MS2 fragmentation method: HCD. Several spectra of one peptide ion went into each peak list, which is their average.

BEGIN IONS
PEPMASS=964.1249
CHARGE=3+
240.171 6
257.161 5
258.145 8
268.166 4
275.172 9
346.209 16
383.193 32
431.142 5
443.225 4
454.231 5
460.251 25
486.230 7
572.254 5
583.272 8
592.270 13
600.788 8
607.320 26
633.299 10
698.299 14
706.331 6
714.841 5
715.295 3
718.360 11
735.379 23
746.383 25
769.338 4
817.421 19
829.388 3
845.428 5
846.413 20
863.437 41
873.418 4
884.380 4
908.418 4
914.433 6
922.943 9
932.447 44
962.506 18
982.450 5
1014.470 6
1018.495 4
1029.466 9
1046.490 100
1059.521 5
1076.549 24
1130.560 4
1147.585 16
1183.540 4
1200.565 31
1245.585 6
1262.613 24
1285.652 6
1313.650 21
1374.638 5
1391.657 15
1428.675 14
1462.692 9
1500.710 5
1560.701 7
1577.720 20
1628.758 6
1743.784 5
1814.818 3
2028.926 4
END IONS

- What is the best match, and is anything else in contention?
  AREEFLADNPGIDAEDANVQQFNAQK (confidence 0.99)

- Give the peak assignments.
  257.161 (y2-H2O), 258.145 (y2-NH3), 268.166 (internal PGI), 275.172 (y2), 346.209 (y3), 383.193 (internal PGID), 431.142 (internal DAED), 443.225 (y4-NH3), 454.231 (internal PGIDA), 460.251 (y4), 486.230 (b4), 583.272 (internal PGIDAE), 592.270 (b11-NH3^2+), 600.788 (b11^2+), 607.320 (y5), 633.299 (b5), 706.331 (b13-NH3^2+), 714.841 (b13^2+), 735.379 (y6), 746.383 (b6), 817.421 (b7), 846.413 (y7-NH3), 863.437 (y7), 914.433 (b8-H2O), 922.943 (y17^2+), 932.447 (b8), 962.506 (y8), 1014.470 (b19^2+), 1018.495 (a9), 1029.466 (b9-NH3), 1046.490 (b9), 1059.521 (y9-NH3), 1076.549 (y9), 1130.560 (y10-NH3), 1147.585 (y10), 1183.540 (b11-NH3), 1200.565 (b11), 1245.585 (y11-NH3), 1262.613 (y11), 1285.652 (a12), 1313.650 (b12), 1374.638 (y12-NH3), 1391.657 (y12), 1428.675 (b13), 1462.692 (y13), 1560.701 (y14-NH3), 1577.720 (y14), 1628.758 (b15), 1743.784 (b16), 1814.818 (b17)

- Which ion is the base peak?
  You are looking at b9 at m/z 1046.490, which corresponds to the first 9 residues (AREEFLADN), charge 1+.

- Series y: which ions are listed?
  y2, y3, y4, y5, y6, y7, y8, y9, y10, y11, y12, y13, y14 and y17.